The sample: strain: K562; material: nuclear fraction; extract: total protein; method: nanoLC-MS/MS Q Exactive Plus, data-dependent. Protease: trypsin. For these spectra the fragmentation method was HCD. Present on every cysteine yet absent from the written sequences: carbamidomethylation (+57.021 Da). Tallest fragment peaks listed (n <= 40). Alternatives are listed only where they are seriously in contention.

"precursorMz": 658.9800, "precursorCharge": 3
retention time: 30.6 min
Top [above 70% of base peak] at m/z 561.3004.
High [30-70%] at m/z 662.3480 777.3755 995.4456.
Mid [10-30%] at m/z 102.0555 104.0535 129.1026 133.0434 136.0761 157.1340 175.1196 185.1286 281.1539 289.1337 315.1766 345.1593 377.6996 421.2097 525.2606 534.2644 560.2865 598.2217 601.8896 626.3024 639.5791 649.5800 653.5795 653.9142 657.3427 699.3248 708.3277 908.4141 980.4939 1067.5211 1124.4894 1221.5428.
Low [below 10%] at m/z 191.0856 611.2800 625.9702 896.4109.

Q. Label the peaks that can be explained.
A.
175.1196	y1 +R
561.3004	y5
281.1539	y5²⁺
662.3480	y6 +T
777.3755	y7 +D
908.4141	y8 +M
995.4456	y9 +S
1124.4894	y10 +E
1221.5428	y11 +P
611.2800	y11²⁺
708.3277	y13²⁺ +PP
185.1286	b2 +IA
345.1593	b3 +C
560.2865	b5 +KS
657.3427	b6 +P
377.6996	b7²⁺ +P
980.4939	b9 +PE
1067.5211	b10 +S
534.2644	b10²⁺
699.3248	y13-H2O²⁺
525.2606	b10-H2O²⁺
157.1340	a2
289.1337	int. CK
421.2097	int. PPPE
102.0555	imm. E
104.0535	imm. M
133.0434	imm. C(cam)

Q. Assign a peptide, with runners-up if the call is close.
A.
1. IACKSPPPESMDTPTSTR: confident, 99%

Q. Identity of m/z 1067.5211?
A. The peak at m/z 1067.5211 is assigned to b10, which represents the first 10 residues (IACKSPPPES), charge 1+.

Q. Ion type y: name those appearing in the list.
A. y1, y5, y6, y7, y8, y9, y10, y11 and y13.